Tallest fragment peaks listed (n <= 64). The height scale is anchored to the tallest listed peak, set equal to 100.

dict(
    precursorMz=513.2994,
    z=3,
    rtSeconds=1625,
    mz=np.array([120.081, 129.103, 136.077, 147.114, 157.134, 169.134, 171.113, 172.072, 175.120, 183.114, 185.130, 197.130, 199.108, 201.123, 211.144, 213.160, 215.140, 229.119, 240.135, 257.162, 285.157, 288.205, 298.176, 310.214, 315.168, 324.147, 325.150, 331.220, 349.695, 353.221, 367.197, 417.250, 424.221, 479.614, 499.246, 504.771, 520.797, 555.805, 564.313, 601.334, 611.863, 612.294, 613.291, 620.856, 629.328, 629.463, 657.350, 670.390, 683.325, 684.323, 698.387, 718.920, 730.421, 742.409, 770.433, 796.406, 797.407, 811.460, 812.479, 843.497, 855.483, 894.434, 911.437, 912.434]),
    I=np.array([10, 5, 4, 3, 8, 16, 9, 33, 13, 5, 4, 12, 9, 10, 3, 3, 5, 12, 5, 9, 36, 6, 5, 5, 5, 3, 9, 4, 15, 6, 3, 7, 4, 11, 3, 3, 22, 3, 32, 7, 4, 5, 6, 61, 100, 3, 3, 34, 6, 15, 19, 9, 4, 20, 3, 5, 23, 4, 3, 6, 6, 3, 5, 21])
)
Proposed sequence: TPVLSPALAEVERR (confidence 0.99)
Modified residues: none; Chemical formula: C67H116N20O21; Error: +9.1 ppm; Cleavages seen: 7 of 13; Neutral mass: 1536.876 Da; Order not fixed by the main ion series: P6-E12
Identified fragments:
mz,ion
175.120,y1
331.220,y2
520.797,y9++
564.313,y10++
620.856,y11++
670.390,y12++
718.920,y13++
479.614,y13+++
199.108,b2
298.176,b3
555.805,y10-NH3++
171.113,a2
310.214,int. PVL
353.221,int. PALA

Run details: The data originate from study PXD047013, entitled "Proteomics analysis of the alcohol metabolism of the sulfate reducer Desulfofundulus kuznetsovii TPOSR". Taxon: Desulfofundulus sp. TPOSR. Experimental condition: strain: TPOSR (DSM 110707); genome: GCF_011393055.1; material: cells; treatment: lactate (20 mM) as electron donor; time: mid-exponential phase. Protease for the digest: trypsin. These are HCD spectra acquired on Orbitrap Exploris 480.